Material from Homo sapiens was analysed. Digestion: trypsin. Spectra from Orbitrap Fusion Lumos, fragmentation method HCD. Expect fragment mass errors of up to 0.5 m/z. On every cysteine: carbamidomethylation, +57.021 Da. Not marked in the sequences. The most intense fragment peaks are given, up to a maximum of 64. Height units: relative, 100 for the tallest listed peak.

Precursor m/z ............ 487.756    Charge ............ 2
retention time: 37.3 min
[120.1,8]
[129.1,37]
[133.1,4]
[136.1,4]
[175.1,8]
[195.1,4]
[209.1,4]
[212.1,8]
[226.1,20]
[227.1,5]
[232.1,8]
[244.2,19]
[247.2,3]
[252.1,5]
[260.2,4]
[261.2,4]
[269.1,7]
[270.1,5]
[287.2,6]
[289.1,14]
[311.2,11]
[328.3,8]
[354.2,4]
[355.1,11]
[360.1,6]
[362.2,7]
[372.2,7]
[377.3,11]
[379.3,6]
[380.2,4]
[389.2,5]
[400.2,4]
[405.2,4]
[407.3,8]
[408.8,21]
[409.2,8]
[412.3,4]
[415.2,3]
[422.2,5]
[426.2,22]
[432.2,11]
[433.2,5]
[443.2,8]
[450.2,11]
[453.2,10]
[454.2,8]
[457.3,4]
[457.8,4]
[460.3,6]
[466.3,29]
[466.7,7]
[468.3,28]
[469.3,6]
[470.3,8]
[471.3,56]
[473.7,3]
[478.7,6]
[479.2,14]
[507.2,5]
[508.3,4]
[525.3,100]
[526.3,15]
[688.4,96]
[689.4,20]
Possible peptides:
  [+43.0058]-DKYGPPVR - 0.75
  other - 0.25
Precursor neutral mass: 973.497 Da
Assigned peaks:
| m/z | ion |
|---|---|
| 525.3 | y5 |
| 688.4 | y6 |
| 468.3 | y4 |
| 408.8 | y7^2 |
| 689.4 | y6+i |
| 526.3 | y5+i |
| 450.2 | b3 |
| 432.2 | b3-H2O |
| 175.1 | y1 |
| 269.1 | b2-H2O |
| 287.2 | b2 |
| 469.3 | y4+i |
| 507.2 | b4 |
| 422.2 | a3 |
| 354.2 | y3-NH3 |
| 136.1 | imm(Y) |